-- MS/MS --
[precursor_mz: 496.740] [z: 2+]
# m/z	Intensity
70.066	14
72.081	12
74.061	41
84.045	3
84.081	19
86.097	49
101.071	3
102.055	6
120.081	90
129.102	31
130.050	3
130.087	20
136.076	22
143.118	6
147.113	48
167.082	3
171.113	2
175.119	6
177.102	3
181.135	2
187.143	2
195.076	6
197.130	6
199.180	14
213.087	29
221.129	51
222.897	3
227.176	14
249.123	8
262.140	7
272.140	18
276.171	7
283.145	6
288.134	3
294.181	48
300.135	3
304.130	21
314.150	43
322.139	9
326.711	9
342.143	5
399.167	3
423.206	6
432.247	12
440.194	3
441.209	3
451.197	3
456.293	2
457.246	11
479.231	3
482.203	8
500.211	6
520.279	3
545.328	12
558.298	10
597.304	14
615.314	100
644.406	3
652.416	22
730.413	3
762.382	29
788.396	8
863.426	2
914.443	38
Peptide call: (ac)-STFGTYFK (99%)
Mods: acetylation on the N-terminus
Formula: C48H65N9O14
Calculated mass: 991.4651 Da
Share of listed intensity explained: 62%
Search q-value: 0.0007
From protein: Chorismate synthase (BJF96_g3934, A0A2J8CJ60)
Protein's organism: Verticillium dahliae
Precursor neutral mass: 991.465 Da
Residues the ladder does not order: none
Fragment matches: immonium T = 74.061 | immonium K-NH3 = 84.081 | a1 = 102.055 | immonium F = 120.081 | y1-H2O = 129.102 | b1 = 130.050 | y1-NH3 = 130.087 | immonium Y = 136.076 | y1 = 147.113 | b2-H2O = 213.087 | internal TF-CO = 221.129 | internal TF = 249.123 | y2-H2O = 276.171 | y2 = 294.181 | internal GTY-H2O = 304.130 | internal GTY = 322.139 | y3 = 457.246 | y4 = 558.298 | y5-H2O = 597.304 | y5 = 615.314 | y6 = 762.382 | y7 = 863.426

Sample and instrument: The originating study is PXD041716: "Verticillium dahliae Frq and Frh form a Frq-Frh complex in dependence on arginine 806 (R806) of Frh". Species sampled: Verticillium dahliae JR2. Sample conditions: strain: JR2; material: mycelium; medium: simulated xylem medium; time: 2 days; extract: GFP pull-down eluate. The sample was digested using trypsin. Instrument used: Q Exactive HF. Fragment m/z values are singly charged equivalents where a charge could be assigned, and as recorded otherwise.